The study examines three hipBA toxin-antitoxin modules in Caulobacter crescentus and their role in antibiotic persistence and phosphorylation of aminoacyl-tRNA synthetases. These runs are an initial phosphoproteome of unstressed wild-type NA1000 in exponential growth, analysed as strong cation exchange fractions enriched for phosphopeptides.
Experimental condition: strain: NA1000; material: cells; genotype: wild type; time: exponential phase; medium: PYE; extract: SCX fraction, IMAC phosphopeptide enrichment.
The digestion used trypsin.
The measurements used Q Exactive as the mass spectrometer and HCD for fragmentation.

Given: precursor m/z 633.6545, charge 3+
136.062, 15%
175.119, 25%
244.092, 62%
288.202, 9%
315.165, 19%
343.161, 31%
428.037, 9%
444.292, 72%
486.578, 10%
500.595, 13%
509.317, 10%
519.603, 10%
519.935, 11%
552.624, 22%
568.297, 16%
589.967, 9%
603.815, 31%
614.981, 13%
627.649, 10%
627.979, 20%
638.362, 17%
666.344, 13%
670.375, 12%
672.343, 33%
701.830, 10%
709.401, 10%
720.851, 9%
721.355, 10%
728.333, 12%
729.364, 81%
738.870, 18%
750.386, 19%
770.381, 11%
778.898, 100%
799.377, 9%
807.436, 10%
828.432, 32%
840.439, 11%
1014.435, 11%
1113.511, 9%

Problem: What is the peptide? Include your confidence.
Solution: {"GGEVVNHAGRDFTDIGVR": "99%"}

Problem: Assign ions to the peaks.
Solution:
ion	m/z
y1+	175.119
b3+	244.092
a4+	315.165
b4+	343.161
y4+	444.292
y15+++	552.624
y10++	568.297
y11++	603.815
parent-H2O+++	627.649
parent-NH3+++	627.979
y12++	672.343
y13-NH3++	720.851
y13-NH3++ 13C	721.355
b14++	728.333
y13++	729.364
y14-NH3++	770.381
y14++	778.898
y7+	807.436
y15++	828.432